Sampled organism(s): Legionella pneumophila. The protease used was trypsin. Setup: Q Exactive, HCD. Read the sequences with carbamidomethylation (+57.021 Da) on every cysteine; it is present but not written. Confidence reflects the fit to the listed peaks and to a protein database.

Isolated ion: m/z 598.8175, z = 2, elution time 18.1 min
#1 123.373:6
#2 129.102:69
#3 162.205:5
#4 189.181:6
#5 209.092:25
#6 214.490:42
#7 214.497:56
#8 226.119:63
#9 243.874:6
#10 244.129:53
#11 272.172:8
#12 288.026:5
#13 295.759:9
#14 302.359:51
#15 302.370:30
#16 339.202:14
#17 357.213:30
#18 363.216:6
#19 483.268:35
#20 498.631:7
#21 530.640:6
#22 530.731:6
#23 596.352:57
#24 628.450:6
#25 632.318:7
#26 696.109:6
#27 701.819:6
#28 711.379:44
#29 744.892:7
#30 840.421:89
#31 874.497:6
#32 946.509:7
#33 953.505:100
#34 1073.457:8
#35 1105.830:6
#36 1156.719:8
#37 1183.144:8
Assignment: DKIEDLPNPR [very high]
Modified residues: none; Formula: C51H85N15O18; Theoretical neutral mass: 1195.6197 Da; Share of listed intensity explained: 55%; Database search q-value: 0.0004; Measured neutral mass: 1195.620 Da
Peak annotations: b(2)-18 226.12; b(2) 244.13; y(2) 272.17; b(3)-18 339.20; b(3) 357.21; y(4) 483.27; y(5) 596.35; y(6) 711.38; y(7) 840.42; y(8) 953.51